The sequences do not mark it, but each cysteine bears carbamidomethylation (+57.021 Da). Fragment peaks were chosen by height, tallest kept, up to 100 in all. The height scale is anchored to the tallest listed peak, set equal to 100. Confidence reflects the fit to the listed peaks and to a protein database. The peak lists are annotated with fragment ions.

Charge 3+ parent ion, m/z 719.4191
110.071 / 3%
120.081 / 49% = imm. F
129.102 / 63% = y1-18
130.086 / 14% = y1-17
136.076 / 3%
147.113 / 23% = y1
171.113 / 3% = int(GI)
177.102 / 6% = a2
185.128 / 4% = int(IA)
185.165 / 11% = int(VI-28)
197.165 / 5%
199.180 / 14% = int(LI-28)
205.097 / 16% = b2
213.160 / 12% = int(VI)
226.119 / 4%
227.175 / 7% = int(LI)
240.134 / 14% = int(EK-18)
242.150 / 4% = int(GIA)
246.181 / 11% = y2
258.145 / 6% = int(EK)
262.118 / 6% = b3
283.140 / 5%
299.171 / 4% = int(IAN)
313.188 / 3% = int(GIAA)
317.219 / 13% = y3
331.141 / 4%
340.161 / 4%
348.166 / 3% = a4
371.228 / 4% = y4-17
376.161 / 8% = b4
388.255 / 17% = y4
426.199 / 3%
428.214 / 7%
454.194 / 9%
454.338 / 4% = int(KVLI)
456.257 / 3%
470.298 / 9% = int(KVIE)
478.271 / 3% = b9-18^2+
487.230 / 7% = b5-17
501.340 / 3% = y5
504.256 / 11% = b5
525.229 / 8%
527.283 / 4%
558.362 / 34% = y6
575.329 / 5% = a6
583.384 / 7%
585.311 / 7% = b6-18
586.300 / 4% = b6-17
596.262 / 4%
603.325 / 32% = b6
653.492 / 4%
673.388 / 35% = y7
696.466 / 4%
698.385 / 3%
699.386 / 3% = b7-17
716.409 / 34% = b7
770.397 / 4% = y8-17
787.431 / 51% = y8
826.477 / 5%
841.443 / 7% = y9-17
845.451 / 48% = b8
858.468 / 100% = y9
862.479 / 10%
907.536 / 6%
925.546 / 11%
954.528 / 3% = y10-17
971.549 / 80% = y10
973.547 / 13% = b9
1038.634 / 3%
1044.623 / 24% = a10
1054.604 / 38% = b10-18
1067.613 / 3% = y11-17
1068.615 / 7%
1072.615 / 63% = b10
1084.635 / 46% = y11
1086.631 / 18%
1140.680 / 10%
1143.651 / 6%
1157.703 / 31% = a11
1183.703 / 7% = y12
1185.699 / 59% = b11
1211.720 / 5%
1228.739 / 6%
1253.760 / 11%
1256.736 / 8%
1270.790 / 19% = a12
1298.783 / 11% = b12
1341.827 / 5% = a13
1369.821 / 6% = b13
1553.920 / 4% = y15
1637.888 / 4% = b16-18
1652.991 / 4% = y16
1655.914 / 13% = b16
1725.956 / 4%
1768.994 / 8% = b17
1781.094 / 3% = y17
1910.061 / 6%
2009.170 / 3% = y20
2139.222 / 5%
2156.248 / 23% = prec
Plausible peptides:
1. FGGNKVIEKVLIANN[Deamidated]GIAAVK	99%
Elemental formula: C98H166N26O28 | Explained intensity: 85% | Organism: Homo sapiens

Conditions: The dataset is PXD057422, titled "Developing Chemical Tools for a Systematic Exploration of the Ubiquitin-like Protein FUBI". Sample source (organism): Homo sapiens. Sample conditions: strain: HEK293T; material: cell lysate pulldown; extract: neutravidin affinity pulldown. Proteins were cut into peptides with trypsin. Instrument used: Orbitrap Exploris 480. The peak lists were processed by MaxQuant, which moves fragments of known charge to their 1+ m/z.